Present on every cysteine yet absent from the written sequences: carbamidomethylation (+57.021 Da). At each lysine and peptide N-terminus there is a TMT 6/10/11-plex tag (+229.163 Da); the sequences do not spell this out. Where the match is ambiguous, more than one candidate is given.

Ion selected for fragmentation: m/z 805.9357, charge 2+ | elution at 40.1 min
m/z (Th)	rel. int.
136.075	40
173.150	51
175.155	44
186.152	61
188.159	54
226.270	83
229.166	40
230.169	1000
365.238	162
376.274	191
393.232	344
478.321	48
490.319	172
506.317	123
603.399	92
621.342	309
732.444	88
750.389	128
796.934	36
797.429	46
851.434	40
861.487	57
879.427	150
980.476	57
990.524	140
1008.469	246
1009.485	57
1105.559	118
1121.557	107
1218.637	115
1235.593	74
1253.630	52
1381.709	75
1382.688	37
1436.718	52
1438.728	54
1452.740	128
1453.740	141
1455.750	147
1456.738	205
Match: YIDQ[+0.9840]EELNK
Reliability: very high, 99%
Mods: deamidation on Q4
Chemical formula: C66[13C]8H117N13[15N]2O24
Calculated mass: 1609.8605 Da
Precursor error: -2.3 ppm
Matched intensity: 75%
Bonds covered: 8 of 8
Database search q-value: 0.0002
Neutral mass: 1609.857 Da
Residues the ladder does not order: none
Peaks accounted for: 136.075 Imm-Y, 230.169 cleaved tag, 365.238 a(1), 376.274 y(1), 393.232 b(1), 478.321 a(2), 490.319 y(2), 506.317 b(2), 603.399 y(3), 621.342 b(3), 732.444 y(4), 750.389 b(4), 796.934 p-18^2, 797.429 p-17^2, 851.434 a(5), 861.487 y(5), 879.427 b(5), 980.476 a(6), 990.524 y(6), 1008.469 b(6), 1105.559 y(7), 1121.557 b(7), 1218.637 y(8), 1235.593 b(8)

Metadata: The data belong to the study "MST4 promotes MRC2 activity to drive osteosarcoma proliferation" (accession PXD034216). Sample origin: Homo sapiens. Cleavage enzyme: trypsin. Which instrument and fragmentation? Orbitrap Fusion and HCD.